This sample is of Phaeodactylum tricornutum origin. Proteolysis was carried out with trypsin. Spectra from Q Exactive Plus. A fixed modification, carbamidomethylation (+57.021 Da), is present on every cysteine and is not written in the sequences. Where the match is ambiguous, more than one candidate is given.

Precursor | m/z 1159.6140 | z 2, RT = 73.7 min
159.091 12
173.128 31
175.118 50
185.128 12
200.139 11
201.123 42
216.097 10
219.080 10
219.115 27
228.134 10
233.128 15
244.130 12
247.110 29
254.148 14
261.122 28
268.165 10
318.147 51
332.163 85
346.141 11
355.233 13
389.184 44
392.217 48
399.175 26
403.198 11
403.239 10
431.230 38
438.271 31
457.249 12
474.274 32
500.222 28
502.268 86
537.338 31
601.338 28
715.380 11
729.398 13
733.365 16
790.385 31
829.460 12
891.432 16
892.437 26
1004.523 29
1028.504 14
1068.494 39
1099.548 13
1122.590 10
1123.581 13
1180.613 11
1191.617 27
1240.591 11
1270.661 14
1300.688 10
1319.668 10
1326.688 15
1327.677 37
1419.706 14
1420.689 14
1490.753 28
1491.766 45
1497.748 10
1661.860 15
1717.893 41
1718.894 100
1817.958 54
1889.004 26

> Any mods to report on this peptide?
Yes, list oxidation on M3.

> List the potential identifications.
LAM[+15.9949]VAVGGIATQSVITGHGFPYI, high, 99%

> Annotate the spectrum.
185.128 is b2, 228.134 is int AVG, 268.165 is b3-CH4SO, 318.147 is int AM[+15.9949]V, 332.163 is b3, 389.184 is int AM[+15.9949]VA, 392.217 is y3, 399.175 is int GHGF, 403.239 is a4, 431.230 is b4, 438.271 is b5-CH4SO, 474.274 is a5, 502.268 is b5, 537.338 is b6-CH4SO, 601.338 is b6, 715.380 is b8, 733.365 is y6, 790.385 is y7, 891.432 is y8, 1004.523 is y9, 1490.753 is y14, 1491.766 is y14 iso1, 1717.893 is y17

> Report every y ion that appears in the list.
y3, y6, y7, y8, y9, y14 and y17.